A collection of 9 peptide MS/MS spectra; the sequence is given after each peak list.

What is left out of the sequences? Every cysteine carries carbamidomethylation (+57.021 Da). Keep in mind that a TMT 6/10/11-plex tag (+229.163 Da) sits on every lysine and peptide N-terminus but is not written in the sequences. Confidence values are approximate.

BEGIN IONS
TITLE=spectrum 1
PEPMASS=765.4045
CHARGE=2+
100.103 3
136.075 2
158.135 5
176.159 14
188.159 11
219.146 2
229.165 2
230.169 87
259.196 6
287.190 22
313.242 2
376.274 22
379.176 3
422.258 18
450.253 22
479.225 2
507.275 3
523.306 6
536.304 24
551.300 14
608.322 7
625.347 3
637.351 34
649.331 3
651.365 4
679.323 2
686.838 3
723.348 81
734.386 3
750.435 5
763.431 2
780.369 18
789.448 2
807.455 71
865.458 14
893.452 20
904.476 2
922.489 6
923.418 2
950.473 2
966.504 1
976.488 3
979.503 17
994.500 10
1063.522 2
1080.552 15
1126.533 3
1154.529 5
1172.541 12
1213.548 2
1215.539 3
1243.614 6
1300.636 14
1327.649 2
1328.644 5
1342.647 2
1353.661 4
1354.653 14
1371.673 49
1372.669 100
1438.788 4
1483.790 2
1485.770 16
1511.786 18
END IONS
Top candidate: GYTGDGITCK (confidence 0.99)
Error: -1.1 ppm; Backbone bonds with an ion: 9 of 9; From protein: EGF-like domain-containing protein (NEMVEDRAFT_v1g80370, A7RGE4); Taxon: Nematostella vectensis
Fragment matches: 376.274: y1+; 536.304: y2+; 637.351: y3+; 750.435: y4+; 807.455: y5+; 922.489: y6+; 979.503: y7+; 1080.552: y8+; 1243.614: y9+; 287.190: b1+; 450.253: b2+; 551.300: b3+; 608.322: b4+; 723.348: b5+; 780.369: b6+; 893.452: b7+; 994.500: b8+; 1154.529: b9+; 789.448: y5-H2O+; 904.476: y6-H2O+; 1063.522: y8-NH3+; 976.488: b8-H2O+; 259.196: a1+; 422.258: a2+; 523.306: a3+; 865.458: a7+; 966.504: a8+; 1126.533: a9+; 136.075: immonium Y; 230.169: tag ion

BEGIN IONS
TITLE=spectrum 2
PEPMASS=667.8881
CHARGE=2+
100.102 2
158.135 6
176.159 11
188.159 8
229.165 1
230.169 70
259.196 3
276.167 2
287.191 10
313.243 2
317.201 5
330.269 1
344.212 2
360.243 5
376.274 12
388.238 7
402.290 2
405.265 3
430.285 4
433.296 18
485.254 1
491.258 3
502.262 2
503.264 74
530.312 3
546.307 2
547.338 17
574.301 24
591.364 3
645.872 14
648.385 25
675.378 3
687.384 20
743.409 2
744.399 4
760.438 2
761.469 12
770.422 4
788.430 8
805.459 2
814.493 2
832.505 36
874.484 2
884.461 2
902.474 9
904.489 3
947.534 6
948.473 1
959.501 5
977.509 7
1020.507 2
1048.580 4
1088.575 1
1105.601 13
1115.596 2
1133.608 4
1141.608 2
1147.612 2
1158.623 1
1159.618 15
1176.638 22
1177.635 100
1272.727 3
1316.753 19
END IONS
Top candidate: GTDALTNGK (confidence 0.99)
Error: +0.7 ppm; Backbone bonds with an ion: 8 of 8; From protein: PH domain-containing protein (NEMVEDRAFT_v1g239456, A7RMV2); Taxon: Nematostella vectensis
Fragment matches: 376.274: y1+; 433.296: y2+; 547.338: y3+; 648.385: y4+; 761.469: y5+; 832.505: y6+; 947.534: y7+; 1048.580: y8+; 287.191: b1+; 388.238: b2+; 503.264: b3+; 574.301: b4+; 687.384: b5+; 788.430: b6+; 902.474: b7+; 959.501: b8+; 530.312: y3-NH3+; 814.493: y6-H2O+; 485.254: b3-H2O+; 770.422: b6-H2O+; 884.461: b7-H2O+; 259.196: a1+; 360.243: a2+; 546.307: a4+; 760.438: a6+; 874.484: a7+; 230.169: tag ion

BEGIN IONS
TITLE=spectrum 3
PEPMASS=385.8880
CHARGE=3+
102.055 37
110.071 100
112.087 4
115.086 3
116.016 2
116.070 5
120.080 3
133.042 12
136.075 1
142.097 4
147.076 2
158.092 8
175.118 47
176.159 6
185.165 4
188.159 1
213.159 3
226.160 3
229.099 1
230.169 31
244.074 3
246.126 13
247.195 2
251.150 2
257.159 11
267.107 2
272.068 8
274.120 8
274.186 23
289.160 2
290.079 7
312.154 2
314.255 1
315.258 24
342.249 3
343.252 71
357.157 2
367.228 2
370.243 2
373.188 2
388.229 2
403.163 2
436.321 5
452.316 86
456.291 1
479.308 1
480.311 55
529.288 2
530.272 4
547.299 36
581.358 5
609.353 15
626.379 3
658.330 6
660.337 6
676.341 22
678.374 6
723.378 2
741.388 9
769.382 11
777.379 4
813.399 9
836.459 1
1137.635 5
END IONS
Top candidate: LHECIVR (confidence 0.99)
Error: -1.0 ppm; Backbone bonds with an ion: 6 of 6; From protein: N-alpha-acetyltransferase 15, NatA auxiliary subunit (NEMVEDRAFT_v1g107042, A7S752); Taxon: Nematostella vectensis
Fragment matches: 175.118: y1+; 274.186: y2+; 547.299: y4+; 676.341: y5+; 813.399: y6+; 343.252: b1+; 480.311: b2+; 609.353: b3+; 769.382: b4+; 158.092: y1-NH3+; 257.159: y2-NH3+; 370.243: y3-NH3+; 529.288: y4-H2O+; 530.272: y4-NH3+; 658.330: y5-H2O+; 315.258: a1+; 452.316: a2+; 581.358: a3+; 741.388: a4+; 185.165: int IV-CO; 213.159: int IV; 246.126: int CI-CO; 267.107: int HE; 272.068: int EC-H2O; 274.120: int CI; 290.079: int EC; 373.188: int CIV; 403.163: int ECI; 102.055: immonium E; 110.071: immonium H; 112.087: immonium R-NH3; 133.042: immonium C(cam); 230.169: tag ion

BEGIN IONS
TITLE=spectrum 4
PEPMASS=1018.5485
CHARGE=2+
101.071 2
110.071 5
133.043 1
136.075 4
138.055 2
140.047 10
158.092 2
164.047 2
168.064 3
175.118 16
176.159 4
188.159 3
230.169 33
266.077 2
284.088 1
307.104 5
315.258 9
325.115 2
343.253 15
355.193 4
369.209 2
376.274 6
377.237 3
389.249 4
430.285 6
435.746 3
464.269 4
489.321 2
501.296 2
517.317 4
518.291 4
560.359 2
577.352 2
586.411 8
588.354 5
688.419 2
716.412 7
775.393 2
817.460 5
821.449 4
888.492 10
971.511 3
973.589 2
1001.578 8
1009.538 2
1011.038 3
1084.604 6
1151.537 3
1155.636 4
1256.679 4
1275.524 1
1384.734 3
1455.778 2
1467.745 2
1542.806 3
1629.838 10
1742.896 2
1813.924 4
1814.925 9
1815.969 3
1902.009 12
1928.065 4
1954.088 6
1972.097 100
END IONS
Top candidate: LSSAQTALM(+15.99)LQEETIR (confidence 0.99)
Error: +0.1 ppm; Backbone bonds with an ion: 12 of 15; From protein: CEP250 coiled coil domain-containing protein (NEMVEDRAFT_v1g165346, A7S1K9); Taxon: Nematostella vectensis
Fragment matches: 175.118: y1+; 389.249: y3+; 518.291: y4+; 775.393: y6+; 343.253: b1+; 430.285: b2+; 517.317: b3+; 588.354: b4+; 716.412: b5+; 817.460: b6+; 888.492: b7+; 1001.578: b8+; 158.092: y1-NH3+; 971.511: y8-CH4SO+; 1155.636: y10-CH4SO+; 1256.679: y11-CH4SO+; 1384.734: y12-CH4SO+; 1455.778: y13-CH4SO+; 1542.806: y14-CH4SO+; 1629.838: b13-H2O+; 315.258: a1+; 489.321: a3+; 560.359: a4+; 688.419: a5+; 973.589: a8+; 1009.538: p-H2O++; 101.071: immonium Q; 230.169: tag ion

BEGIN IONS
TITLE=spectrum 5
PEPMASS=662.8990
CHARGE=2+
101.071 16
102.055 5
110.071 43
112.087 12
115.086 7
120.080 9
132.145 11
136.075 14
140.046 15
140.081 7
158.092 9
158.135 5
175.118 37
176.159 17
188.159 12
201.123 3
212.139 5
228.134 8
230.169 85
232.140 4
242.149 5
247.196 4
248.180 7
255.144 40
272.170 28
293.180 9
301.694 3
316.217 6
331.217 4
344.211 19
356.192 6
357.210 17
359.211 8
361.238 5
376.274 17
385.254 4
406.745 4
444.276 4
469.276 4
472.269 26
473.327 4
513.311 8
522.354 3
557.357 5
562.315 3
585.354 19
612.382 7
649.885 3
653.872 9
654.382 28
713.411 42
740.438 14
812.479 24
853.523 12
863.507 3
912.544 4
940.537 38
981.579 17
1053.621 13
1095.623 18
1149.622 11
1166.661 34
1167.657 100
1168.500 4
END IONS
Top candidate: NQIQVQIPR (confidence 0.99)
Error: +0.7 ppm; Backbone bonds with an ion: 8 of 8; From protein: PX domain-containing protein (NEMVEDRAFT_v1g129103, A7SRS1); Taxon: Nematostella vectensis
Fragment matches: 175.118: y1+; 272.170: y2+; 385.254: y3+; 513.311: y4+; 612.382: y5+; 740.438: y6+; 853.523: y7+; 981.579: y8+; 344.211: b1+; 472.269: b2+; 585.354: b3+; 713.411: b4+; 812.479: b5+; 940.537: b6+; 1053.621: b7+; 158.092: y1-NH3+; 255.144: y2-NH3+; 316.217: a1+; 444.276: a2+; 557.357: a3+; 912.544: a6+; 654.382: p-NH3++; 228.134: int QV; 242.149: int QI; 356.192: int QVQ; 469.276: int QIQV; 101.071: immonium Q; 112.087: immonium R-NH3; 230.169: tag ion

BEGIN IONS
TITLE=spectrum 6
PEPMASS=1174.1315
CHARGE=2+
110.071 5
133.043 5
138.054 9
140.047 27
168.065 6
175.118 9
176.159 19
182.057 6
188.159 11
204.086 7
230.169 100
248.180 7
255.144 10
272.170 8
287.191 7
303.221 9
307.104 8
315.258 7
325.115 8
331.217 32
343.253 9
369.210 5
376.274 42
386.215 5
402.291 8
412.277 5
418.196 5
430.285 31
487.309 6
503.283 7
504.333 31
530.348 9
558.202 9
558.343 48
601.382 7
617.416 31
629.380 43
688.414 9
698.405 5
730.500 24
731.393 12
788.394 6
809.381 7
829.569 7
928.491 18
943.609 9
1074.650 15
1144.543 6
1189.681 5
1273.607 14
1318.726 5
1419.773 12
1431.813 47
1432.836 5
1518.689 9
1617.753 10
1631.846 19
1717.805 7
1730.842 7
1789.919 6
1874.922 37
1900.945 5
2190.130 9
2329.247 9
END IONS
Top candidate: TVQASPDTEDMNVLLQK (confidence 0.99)
Error: -0.9 ppm; Backbone bonds with an ion: 15 of 16; From protein: Importin N-terminal domain-containing protein (NEMVEDRAFT_v1g248196, A7SZB4); Taxon: Nematostella vectensis
Fragment matches: 376.274: y1+; 504.333: y2+; 617.416: y3+; 730.500: y4+; 829.569: y5+; 943.609: y6+; 1074.650: y7+; 1189.681: y8+; 1318.726: y9+; 1419.773: y10+; 1631.846: y12+; 1789.919: y14+; 331.217: b1+; 430.285: b2+; 558.343: b3+; 629.380: b4+; 928.491: b7+; 1273.607: b10+; 1518.689: b12+; 1617.753: b13+; 1730.842: b14+; 487.309: y2-NH3+; 1900.945: y15-NH3+; 412.277: b2-H2O+; 698.405: b5-H2O+; 303.221: a1+; 402.291: a2+; 530.348: a3+; 601.382: a4+; 558.202: int PDTED; 230.169: tag ion

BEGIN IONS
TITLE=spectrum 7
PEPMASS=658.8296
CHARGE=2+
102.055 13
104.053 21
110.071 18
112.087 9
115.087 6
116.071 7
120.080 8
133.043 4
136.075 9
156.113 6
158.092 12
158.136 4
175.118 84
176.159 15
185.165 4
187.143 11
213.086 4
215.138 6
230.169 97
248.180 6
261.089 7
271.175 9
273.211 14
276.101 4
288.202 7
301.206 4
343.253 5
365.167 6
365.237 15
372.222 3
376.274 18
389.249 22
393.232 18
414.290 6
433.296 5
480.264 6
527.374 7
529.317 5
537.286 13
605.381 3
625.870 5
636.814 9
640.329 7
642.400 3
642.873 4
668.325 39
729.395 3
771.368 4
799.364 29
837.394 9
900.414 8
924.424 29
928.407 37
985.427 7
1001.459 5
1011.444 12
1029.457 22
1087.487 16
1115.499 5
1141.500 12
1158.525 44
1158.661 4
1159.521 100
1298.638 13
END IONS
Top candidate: YSGMMETIR (confidence 0.99)
Error: -1.6 ppm; Backbone bonds with an ion: 8 of 8; From protein: Myosin VIIa (NEMVEDRAFT_v1g122088, A7SKY6); Taxon: Nematostella vectensis
Fragment matches: 175.118: y1+; 288.202: y2+; 389.249: y3+; 837.394: y7+; 924.424: y8+; 393.232: b1+; 480.264: b2+; 537.286: b3+; 668.325: b4+; 799.364: b5+; 928.407: b6+; 1029.457: b7+; 158.092: y1-NH3+; 271.175: y2-NH3+; 372.222: y3-NH3+; 1011.444: b7-H2O+; 365.237: a1+; 640.329: a4+; 771.368: a5+; 900.414: a6+; 1001.459: a7+; 187.143: int TI-CO; 215.138: int TI; 261.089: int ME; 276.101: int SGM; 102.055: immonium E; 104.053: immonium M; 112.087: immonium R-NH3; 136.075: immonium Y; 230.169: tag ion

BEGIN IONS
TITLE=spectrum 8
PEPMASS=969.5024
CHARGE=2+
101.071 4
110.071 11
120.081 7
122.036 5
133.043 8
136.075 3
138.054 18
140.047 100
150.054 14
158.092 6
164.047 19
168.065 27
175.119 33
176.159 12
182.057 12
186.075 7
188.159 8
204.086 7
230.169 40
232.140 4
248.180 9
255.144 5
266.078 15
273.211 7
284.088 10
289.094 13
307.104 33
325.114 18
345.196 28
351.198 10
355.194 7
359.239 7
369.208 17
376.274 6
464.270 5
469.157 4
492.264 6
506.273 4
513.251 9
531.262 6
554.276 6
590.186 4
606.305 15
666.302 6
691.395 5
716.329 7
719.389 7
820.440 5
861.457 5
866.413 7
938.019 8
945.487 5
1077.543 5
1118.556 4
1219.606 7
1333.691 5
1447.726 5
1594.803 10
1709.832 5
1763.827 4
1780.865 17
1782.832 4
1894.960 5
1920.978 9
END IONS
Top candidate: DFNLTQETCQLAIR (confidence 0.99)
Error: +1.2 ppm; Backbone bonds with an ion: 8 of 13; From protein: Armadillo repeat-containing protein 4 (NEMVEDRAFT_v1g96973, A7RXR2); Taxon: Nematostella vectensis
Fragment matches: 175.119: y1+; 359.239: y3+; 861.457: y7+; 1118.556: y9+; 1219.606: y10+; 345.196: b1+; 492.264: b2+; 606.305: b3+; 719.389: b4+; 820.440: b5+; 1077.543: b7+; 158.092: y1-NH3+; 464.270: a2+; 691.395: a4+; 101.071: immonium Q; 120.081: immonium F; 133.043: immonium C(cam); 230.169: tag ion

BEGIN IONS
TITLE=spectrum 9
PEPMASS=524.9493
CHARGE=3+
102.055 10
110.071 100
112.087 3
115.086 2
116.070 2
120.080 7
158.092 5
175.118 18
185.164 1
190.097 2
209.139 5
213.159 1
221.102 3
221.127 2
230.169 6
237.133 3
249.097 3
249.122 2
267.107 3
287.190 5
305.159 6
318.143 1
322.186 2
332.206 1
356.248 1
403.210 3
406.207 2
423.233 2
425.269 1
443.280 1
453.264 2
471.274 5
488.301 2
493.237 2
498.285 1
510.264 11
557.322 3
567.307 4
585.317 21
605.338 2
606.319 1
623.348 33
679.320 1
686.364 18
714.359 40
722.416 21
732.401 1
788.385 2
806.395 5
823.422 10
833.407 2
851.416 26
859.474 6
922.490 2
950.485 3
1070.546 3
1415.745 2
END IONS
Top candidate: GPSNEHVLSTFR (confidence 0.99)
Error: +0.1 ppm; Backbone bonds with an ion: 10 of 11; From protein: Calponin-homology (CH) domain-containing protein (NEMVEDRAFT_v1g240553, A7RTE6); Taxon: Nematostella vectensis
Fragment matches: 175.118: y1+; 322.186: y2+; 423.233: y3+; 510.264: y4+; 623.348: y5+; 722.416: y6+; 859.474: y7+; 287.190: b1+; 471.274: b3+; 585.317: b4+; 714.359: b5+; 851.416: b6+; 950.485: b7+; 158.092: y1-NH3+; 305.159: y2-NH3+; 406.207: y3-NH3+; 493.237: y4-NH3+; 605.338: y5-H2O+; 606.319: y5-NH3+; 453.264: b3-H2O+; 567.307: b4-H2O+; 833.407: b6-H2O+; 356.248: a2+; 443.280: a3+; 557.322: a4+; 686.364: a5+; 823.422: a6+; 922.490: a7+; 185.164: int VL-CO; 209.139: int HV-CO; 213.159: int VL; 221.127: int TF-CO; 237.133: int HV; 249.097: int EH-H2O; 249.122: int TF; 267.107: int EH; 102.055: immonium E; 110.071: immonium H; 112.087: immonium R-NH3; 120.080: immonium F; 230.169: tag ion

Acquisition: The biological material was derived from Nematostella vectensis. Digestion enzyme: trypsin. The instrument was Q Exactive.